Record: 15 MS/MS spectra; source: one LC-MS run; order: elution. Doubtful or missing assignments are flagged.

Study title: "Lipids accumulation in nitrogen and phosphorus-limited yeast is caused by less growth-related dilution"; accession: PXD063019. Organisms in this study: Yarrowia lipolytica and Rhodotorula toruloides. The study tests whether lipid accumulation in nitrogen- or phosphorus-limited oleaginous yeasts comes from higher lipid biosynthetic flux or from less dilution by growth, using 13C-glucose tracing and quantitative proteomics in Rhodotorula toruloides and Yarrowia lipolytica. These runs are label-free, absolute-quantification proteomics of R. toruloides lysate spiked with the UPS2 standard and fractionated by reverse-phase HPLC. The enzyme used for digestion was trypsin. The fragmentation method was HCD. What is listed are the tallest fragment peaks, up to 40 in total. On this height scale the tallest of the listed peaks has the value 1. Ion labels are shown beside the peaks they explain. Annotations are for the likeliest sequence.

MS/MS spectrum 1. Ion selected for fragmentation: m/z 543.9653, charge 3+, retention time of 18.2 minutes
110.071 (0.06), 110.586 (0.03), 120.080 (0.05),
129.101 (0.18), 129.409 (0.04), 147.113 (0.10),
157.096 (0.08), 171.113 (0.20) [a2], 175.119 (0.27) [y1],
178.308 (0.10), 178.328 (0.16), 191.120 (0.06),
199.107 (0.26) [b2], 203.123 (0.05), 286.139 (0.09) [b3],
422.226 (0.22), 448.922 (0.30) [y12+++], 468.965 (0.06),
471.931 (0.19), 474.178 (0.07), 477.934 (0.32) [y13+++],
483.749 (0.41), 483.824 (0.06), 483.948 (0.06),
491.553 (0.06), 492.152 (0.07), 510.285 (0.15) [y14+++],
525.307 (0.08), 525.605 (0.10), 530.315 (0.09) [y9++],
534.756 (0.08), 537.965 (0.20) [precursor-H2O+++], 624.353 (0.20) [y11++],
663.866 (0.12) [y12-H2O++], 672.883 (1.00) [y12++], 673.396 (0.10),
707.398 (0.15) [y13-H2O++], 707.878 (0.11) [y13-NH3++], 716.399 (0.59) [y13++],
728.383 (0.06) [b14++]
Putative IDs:
1. TPSPSTPSRPPPPRR: high
Formula: C70H116N24O21
Precursor mass error: -0.4 ppm
Bond coverage: 6 of 14
Precursor neutral mass: 1628.874 Da
Order taken from the database: S5-T6, P7-R14

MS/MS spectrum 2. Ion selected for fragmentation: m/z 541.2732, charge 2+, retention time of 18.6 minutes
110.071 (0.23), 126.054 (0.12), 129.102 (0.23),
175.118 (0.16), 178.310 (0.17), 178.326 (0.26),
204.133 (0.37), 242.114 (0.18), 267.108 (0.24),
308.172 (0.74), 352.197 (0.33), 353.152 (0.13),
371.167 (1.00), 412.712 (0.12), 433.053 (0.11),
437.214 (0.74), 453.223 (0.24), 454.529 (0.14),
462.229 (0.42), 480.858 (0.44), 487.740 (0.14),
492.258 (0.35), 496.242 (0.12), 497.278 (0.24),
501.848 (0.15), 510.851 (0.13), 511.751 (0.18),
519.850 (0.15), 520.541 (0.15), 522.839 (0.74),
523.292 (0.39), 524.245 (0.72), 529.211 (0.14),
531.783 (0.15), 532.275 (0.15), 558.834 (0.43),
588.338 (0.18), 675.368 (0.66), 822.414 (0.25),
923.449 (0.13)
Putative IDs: no peptide assigned
Precursor neutral mass: 1080.532 Da

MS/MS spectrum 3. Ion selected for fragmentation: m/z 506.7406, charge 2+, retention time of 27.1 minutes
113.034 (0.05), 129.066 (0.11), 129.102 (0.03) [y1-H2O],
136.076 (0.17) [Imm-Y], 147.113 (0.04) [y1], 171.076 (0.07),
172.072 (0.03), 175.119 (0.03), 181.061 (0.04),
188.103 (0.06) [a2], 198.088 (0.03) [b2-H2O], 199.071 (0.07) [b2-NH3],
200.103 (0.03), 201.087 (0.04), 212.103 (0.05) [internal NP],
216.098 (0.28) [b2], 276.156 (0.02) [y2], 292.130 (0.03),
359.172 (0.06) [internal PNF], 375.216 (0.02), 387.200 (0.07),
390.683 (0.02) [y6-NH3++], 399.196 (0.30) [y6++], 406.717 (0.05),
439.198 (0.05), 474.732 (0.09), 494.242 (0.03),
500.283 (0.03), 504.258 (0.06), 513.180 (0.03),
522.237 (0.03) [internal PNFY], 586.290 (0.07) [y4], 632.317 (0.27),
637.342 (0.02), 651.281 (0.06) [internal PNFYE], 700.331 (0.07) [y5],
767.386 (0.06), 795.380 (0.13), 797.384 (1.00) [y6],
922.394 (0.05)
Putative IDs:
1. TNPNFYEK: high
Formula: C46H65N11O15
Precursor mass error: +0.5 ppm
Bond coverage: 5 of 7
Precursor neutral mass: 1011.467 Da
Order taken from the database: T1-N2, F5-Y6

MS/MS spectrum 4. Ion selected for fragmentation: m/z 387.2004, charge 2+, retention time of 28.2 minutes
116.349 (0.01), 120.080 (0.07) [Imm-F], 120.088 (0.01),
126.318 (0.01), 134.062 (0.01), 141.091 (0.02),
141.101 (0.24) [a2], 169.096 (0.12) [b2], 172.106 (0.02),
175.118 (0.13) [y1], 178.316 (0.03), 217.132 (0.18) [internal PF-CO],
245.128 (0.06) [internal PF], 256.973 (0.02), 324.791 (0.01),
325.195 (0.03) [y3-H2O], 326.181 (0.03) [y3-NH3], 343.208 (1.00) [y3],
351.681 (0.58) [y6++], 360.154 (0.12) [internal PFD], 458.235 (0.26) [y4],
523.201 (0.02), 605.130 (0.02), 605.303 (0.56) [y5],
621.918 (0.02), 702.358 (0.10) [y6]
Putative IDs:
1. APFDPAR: high
Formula: C35H52N10O10
Precursor mass error: -0.7 ppm
Bond coverage: 5 of 6
Precursor neutral mass: 772.386 Da
Order taken from the database: P5-A6

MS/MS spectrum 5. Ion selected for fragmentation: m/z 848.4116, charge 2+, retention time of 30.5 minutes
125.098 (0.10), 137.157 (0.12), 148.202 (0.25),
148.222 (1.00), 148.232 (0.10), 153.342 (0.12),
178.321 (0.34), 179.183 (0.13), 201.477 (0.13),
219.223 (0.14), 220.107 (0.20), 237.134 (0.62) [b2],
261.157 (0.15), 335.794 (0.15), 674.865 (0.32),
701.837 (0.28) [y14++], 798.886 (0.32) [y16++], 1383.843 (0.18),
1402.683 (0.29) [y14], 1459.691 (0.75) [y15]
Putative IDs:
1. VHGPPTTGLTETGEDGK: low
Precursor neutral mass: 1694.809 Da

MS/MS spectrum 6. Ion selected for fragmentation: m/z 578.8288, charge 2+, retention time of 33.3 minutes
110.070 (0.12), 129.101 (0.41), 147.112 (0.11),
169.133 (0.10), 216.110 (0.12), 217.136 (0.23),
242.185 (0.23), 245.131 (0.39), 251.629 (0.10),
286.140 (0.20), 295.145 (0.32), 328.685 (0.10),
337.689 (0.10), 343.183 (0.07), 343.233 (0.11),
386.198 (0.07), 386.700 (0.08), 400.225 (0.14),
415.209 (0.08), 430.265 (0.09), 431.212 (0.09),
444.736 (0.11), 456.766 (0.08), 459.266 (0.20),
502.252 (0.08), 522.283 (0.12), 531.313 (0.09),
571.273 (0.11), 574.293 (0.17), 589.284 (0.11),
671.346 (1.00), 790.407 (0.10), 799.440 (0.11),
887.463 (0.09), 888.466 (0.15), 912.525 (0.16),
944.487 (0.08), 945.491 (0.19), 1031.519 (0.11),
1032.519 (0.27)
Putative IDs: not identified
Precursor neutral mass: 1155.643 Da
Part of the spectrum fits: HGVHASISGPMQTSPVK [z=3] - y1 (147.112), y3 (343.233), y4 (430.265), b4 (431.212), b5 (502.252), y5 (531.313), b6 (589.284), y7 (790.407), y8 (887.463), y9 (944.487), y10 (1031.519)

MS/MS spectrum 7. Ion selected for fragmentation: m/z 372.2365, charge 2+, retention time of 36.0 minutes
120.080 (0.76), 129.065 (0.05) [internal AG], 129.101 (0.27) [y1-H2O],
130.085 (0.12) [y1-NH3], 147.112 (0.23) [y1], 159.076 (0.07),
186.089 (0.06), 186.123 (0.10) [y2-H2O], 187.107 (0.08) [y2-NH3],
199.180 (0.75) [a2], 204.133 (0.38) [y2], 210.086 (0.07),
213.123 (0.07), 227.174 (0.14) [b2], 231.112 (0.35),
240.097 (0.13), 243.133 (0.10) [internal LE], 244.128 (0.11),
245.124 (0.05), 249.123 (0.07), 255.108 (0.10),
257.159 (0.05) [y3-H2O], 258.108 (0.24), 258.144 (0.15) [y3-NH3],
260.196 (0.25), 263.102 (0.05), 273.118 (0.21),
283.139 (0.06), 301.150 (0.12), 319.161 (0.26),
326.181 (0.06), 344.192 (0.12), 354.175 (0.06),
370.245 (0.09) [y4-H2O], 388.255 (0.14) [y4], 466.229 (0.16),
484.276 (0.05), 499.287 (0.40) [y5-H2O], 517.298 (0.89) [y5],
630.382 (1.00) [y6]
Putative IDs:
1. LLELAGK: high
Formula: C34H62N8O10
Precursor mass error: -0.6 ppm
Bond coverage: 5 of 6
Precursor neutral mass: 742.458 Da
Order taken from the database: L4-A5

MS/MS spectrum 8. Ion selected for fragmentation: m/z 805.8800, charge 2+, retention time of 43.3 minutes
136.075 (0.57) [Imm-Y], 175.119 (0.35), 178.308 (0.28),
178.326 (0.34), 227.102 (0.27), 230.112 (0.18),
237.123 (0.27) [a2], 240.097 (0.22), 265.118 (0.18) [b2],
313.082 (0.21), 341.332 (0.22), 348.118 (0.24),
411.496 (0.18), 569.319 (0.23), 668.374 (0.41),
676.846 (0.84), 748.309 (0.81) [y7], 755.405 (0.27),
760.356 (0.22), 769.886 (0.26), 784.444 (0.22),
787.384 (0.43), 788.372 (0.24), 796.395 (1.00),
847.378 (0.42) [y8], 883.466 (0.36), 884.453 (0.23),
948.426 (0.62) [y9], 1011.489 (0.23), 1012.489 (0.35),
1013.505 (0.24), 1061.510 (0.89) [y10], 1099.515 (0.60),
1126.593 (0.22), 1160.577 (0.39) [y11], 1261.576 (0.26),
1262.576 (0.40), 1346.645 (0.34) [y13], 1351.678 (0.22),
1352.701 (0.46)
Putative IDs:
1. YTGEVLTVGENGEDK: high
Formula: C68H107N17O28
Precursor mass error: -1.1 ppm
Bond coverage: 6 of 14
Precursor neutral mass: 1609.745 Da
Order taken from the database: Y1-T2, G3-E4, G9-K15
Likely also present: QEPELEQSPAPIDR [z=2] - y1 (175.119), y6 (668.374), y7 (755.405), y8 (883.466), y12 (1351.678)

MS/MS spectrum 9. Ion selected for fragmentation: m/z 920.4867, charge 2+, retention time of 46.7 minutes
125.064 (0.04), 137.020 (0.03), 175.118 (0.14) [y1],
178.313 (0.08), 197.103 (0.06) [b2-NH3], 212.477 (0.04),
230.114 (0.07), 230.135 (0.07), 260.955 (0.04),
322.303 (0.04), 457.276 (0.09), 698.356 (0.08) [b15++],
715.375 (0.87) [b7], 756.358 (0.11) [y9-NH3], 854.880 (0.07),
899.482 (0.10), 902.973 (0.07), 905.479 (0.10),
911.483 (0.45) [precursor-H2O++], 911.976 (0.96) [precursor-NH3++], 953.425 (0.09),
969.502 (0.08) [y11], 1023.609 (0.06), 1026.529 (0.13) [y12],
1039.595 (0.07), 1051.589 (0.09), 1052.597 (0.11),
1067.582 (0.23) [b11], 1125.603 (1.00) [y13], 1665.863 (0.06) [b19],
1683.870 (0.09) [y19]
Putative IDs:
1. RGVSLSDVGPVPSSGGGGVR: high
Formula: C76H130N26O27
Precursor mass error: -0.6 ppm
Bond coverage: 7 of 19
Precursor neutral mass: 1838.959 Da
Order taken from the database: G2-D7, P10-V11, P12-G15, G16-V19

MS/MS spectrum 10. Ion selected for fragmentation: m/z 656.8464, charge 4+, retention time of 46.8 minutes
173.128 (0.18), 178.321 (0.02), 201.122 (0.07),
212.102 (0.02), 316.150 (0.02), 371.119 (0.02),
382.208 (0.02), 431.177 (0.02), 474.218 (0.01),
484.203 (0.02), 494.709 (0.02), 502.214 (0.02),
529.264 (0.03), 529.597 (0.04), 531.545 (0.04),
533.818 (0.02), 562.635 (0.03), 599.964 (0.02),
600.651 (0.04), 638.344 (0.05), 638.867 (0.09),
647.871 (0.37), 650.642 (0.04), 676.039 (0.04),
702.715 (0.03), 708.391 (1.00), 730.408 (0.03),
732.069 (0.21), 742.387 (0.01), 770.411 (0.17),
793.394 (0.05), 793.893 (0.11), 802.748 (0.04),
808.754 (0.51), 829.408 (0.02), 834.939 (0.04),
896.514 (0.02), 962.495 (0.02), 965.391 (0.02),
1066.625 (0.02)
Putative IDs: unidentified
Precursor neutral mass: 2623.356 Da

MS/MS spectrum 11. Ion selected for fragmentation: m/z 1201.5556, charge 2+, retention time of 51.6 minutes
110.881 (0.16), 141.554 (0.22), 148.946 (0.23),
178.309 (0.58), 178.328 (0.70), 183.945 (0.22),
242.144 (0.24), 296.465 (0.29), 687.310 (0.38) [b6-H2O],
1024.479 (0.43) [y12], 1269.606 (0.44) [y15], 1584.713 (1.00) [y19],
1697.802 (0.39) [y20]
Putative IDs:
1. ESINNFLGGNSGSTGSTGSTGTGATK: low
Precursor neutral mass: 2401.097 Da

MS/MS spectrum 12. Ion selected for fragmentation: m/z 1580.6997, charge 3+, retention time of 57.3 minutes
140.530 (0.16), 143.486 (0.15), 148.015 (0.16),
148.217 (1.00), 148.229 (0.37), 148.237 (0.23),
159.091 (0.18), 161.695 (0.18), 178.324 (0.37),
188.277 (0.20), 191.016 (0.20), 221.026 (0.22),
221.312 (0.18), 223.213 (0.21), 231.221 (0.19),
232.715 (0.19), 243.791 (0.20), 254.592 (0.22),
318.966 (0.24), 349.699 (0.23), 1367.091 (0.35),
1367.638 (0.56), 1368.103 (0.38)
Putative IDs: unidentified
Precursor neutral mass: 4739.077 Da

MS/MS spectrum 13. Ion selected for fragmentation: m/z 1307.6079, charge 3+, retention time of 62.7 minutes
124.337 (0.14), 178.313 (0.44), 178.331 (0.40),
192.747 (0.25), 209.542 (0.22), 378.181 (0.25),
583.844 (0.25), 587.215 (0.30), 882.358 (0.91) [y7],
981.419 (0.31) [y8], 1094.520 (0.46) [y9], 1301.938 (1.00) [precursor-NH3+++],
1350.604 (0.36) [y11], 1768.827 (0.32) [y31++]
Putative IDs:
1. QQQPTMANILNHQDSYSVSATQQQQLVGDEEYNR: low
Precursor neutral mass: 3919.802 Da

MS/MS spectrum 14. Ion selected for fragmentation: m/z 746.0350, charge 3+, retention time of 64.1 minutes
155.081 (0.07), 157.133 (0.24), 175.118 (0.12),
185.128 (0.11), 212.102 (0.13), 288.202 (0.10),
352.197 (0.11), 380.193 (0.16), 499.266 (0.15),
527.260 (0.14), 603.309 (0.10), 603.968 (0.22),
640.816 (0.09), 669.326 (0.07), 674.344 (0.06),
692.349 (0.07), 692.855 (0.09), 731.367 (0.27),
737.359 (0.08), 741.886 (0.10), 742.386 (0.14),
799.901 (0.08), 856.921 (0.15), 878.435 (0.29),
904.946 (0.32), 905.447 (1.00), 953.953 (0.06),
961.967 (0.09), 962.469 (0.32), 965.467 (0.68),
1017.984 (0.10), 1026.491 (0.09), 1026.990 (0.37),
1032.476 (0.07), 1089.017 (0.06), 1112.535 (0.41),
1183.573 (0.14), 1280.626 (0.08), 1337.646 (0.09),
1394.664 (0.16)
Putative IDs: no reliable match
Precursor neutral mass: 2235.083 Da

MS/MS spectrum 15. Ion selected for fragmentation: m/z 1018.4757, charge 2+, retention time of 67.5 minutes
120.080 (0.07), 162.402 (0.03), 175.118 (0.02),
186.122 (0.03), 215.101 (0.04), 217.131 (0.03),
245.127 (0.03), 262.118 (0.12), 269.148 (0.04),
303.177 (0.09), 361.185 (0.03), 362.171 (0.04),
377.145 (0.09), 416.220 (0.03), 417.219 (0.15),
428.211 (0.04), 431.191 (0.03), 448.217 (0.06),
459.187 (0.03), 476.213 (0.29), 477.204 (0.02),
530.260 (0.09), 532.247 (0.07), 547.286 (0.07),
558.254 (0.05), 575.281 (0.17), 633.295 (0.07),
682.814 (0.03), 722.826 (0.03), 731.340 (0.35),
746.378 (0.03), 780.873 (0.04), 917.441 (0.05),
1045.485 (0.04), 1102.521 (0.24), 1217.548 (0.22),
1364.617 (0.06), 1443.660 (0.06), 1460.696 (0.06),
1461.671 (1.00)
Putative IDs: unassigned
Precursor neutral mass: 2034.937 Da